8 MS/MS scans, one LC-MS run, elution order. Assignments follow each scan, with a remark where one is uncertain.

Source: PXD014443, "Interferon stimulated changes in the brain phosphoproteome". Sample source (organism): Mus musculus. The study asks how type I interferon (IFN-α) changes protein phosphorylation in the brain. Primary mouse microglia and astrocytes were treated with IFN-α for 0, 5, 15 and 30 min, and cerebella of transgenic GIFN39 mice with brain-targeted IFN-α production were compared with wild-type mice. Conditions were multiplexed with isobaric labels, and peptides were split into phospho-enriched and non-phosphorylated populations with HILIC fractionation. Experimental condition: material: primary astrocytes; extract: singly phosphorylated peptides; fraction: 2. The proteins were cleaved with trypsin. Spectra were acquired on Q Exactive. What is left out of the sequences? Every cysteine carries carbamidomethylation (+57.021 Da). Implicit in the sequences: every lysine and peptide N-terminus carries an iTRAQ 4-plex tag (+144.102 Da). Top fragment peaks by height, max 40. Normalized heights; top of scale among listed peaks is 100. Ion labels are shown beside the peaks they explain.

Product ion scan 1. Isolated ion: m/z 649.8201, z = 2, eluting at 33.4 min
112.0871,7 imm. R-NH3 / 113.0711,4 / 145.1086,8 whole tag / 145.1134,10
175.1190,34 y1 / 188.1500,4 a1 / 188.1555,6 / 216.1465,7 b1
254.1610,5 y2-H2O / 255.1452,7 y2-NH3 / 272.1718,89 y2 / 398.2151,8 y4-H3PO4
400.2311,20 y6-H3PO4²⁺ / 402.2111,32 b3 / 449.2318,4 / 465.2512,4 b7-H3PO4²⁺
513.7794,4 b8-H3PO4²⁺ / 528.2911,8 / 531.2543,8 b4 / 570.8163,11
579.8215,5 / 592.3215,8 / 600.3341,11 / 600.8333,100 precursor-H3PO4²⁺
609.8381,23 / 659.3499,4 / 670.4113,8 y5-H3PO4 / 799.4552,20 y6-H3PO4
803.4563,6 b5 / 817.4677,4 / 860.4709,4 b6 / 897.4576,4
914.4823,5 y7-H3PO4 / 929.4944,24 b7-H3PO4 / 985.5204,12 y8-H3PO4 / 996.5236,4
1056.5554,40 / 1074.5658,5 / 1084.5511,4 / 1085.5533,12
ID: AADEKGS[+79.9663]PR (prob. 99%)

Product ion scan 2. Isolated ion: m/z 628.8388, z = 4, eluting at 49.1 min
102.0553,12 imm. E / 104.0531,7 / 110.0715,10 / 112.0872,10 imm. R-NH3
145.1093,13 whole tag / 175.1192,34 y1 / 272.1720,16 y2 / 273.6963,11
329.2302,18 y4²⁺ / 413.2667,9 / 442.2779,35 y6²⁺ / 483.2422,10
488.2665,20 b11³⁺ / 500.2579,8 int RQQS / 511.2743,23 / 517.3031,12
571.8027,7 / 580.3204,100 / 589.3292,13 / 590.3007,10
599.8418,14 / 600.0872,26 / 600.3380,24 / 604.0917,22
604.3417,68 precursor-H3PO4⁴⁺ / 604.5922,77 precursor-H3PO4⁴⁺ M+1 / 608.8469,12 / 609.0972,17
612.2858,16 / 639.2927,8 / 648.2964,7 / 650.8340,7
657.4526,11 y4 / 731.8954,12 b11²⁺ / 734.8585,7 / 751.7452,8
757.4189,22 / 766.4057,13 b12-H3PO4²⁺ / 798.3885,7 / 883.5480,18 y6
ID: LRQQSSSSKGDS[+79.9663]PELKPR (prob. 90%)

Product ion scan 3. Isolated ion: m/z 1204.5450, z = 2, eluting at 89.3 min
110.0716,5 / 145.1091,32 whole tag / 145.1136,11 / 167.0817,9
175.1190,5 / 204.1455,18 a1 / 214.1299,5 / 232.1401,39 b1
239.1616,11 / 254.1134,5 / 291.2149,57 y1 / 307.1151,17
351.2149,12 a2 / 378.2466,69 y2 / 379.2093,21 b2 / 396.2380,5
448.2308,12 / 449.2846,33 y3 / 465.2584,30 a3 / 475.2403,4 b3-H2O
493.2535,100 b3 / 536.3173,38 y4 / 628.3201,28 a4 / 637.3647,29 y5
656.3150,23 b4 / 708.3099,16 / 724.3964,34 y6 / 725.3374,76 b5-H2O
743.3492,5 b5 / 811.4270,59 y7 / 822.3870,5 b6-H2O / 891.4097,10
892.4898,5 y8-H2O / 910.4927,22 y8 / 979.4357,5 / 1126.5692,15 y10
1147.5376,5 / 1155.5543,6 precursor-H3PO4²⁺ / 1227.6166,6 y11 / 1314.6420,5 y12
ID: SFNYSPSS[+79.9663]STSEVSSTSASK (prob. 35%) or SFNYSPS[+79.9663]SSTSEVSSTSASK (prob. 35%) or SFNYS[+79.9663]PSSSTSEVSSTSASK (prob. 20%)
Same sequence; the site is what is uncertain.

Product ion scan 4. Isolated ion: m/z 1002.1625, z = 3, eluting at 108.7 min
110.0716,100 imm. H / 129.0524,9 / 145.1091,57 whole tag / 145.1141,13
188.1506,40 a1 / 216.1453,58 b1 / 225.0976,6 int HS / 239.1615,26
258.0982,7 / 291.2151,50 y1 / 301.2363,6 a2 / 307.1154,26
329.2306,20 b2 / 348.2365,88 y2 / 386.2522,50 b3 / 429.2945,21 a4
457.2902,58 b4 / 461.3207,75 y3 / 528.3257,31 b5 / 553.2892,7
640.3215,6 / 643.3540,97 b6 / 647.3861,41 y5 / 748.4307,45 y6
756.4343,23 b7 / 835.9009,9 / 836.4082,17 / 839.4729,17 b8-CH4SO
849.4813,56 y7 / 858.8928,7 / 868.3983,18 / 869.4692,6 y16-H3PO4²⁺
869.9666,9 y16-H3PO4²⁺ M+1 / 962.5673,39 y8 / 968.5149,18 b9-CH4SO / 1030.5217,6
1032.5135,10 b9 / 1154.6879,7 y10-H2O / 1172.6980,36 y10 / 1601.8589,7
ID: ALGAADLM[+15.9949]EHHSGSQS[+79.9663]PLLTTGELGK (prob. 75%) or ALGAADLM[+15.9949]EHHS[+79.9663]GSQSPLLTTGELGK (prob. 15%) or ALGAADLM[+15.9949]EHHSGS[+79.9663]QSPLLTTGELGK (prob. 10%)
Same sequence; the site is what is uncertain.

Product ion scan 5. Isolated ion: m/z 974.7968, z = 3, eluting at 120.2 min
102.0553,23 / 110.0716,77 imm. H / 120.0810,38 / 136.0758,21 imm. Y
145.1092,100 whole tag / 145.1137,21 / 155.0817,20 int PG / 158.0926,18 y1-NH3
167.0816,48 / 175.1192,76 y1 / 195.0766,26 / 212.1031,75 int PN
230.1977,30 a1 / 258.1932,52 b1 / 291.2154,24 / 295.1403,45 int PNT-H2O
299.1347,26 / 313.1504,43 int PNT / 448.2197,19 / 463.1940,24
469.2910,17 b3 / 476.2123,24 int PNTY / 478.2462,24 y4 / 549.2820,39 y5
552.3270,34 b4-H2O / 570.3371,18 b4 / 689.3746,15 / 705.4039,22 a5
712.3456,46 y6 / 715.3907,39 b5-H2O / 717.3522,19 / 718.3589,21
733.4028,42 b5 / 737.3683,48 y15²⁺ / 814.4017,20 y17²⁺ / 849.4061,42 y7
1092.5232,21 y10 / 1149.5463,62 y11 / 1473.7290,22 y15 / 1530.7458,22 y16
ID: LPNTYPNS[+79.9663]PSPGPGGLGGSVHYATMAR (prob. 85%) or LPNTYPNSPS[+79.9663]PGPGGLGGSVHYATMAR (prob. 15%)
Same sequence; the site is what is uncertain.

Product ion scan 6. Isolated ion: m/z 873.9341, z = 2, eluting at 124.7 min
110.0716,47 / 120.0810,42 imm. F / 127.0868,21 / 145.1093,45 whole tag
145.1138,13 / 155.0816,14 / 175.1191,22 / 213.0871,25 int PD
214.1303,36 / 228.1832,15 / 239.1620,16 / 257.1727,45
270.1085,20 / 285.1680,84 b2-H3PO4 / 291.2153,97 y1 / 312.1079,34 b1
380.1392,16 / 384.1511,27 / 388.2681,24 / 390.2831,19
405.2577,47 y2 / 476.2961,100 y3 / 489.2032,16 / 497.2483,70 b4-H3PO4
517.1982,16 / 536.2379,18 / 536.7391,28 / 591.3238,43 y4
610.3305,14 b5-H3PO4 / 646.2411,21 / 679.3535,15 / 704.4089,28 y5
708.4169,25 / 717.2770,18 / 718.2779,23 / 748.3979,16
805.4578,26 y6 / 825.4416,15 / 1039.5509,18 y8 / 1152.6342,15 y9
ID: S[+79.9663]APDISFTIDANK (prob. 99%)

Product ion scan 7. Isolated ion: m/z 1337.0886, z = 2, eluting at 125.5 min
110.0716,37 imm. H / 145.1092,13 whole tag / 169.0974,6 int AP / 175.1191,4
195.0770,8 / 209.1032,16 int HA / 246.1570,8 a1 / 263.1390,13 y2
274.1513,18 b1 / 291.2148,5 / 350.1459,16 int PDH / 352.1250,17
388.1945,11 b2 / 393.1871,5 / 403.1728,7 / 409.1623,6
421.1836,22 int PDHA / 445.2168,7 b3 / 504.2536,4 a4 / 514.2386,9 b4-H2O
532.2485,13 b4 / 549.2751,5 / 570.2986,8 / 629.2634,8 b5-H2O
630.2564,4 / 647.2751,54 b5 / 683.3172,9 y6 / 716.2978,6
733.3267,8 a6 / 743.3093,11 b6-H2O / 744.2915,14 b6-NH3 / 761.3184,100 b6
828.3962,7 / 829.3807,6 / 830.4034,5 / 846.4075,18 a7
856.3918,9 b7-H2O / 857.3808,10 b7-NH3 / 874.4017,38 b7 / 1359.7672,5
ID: ENGSDNLPPS[+79.9663]PGSGDQTLPDHAPF (prob. 65%) or ENGSDNLPPSPGS[+79.9663]GDQTLPDHAPF (prob. 10%) or ENGSDNLPPSPGSGDQT[+79.9663]LPDHAPF (prob. 10%)
Same sequence; the site is what is uncertain.

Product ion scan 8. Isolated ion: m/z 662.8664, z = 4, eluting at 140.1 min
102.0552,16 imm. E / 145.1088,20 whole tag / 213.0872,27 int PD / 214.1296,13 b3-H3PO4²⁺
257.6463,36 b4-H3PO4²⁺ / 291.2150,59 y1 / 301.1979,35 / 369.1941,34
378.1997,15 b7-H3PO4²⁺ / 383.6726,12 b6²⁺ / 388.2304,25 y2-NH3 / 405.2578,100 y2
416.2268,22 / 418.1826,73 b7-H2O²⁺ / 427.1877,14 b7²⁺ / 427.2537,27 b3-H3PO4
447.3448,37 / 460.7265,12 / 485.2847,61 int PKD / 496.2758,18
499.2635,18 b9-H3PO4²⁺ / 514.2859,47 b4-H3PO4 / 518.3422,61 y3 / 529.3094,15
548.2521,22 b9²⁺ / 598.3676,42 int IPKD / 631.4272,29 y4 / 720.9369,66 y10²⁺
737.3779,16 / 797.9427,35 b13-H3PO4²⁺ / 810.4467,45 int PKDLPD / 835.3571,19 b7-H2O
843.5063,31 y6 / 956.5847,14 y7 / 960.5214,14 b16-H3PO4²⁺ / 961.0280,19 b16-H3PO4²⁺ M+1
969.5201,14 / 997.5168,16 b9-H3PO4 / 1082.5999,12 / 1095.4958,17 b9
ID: RGS[+79.9663]SPGSLEIPKDLPDILNK (prob. 70%) or RGSS[+79.9663]PGSLEIPKDLPDILNK (prob. 30%)
Same sequence; the site is what is uncertain.